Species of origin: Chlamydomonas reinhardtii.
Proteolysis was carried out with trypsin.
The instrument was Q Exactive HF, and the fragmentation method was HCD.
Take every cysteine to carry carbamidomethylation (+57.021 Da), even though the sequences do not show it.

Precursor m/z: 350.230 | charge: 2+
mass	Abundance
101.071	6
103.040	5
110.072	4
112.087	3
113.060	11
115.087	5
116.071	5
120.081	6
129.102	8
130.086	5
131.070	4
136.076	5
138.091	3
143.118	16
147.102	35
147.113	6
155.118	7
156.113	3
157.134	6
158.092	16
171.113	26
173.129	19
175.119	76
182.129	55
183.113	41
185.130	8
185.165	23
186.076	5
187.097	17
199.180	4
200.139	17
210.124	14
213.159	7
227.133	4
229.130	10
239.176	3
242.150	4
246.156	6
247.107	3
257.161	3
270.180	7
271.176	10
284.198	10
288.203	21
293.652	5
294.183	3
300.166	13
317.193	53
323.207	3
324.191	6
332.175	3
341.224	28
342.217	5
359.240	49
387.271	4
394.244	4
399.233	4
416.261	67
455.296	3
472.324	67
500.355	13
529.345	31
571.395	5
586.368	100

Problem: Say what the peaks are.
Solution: y1 +R (175.119), y2 +A (246.156), y3 +A (317.193), y4 +V (416.261), y5 +L (529.345), y6 +G (586.368), b2 +LG (171.113), b3 +L (284.198), y1-NH3 (158.092), y2-NH3 (229.130), y3-NH3 (300.166), y4-NH3 (399.233), a2 (143.118), p-H2O^2 (341.224), internal-LV-CO (185.165), internal-LV (213.159), internal-VAA (242.150), internal-GLV (270.180), immonium R-NH3 (112.087)

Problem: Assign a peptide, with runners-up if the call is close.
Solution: LGLVAAR (confidence 90%)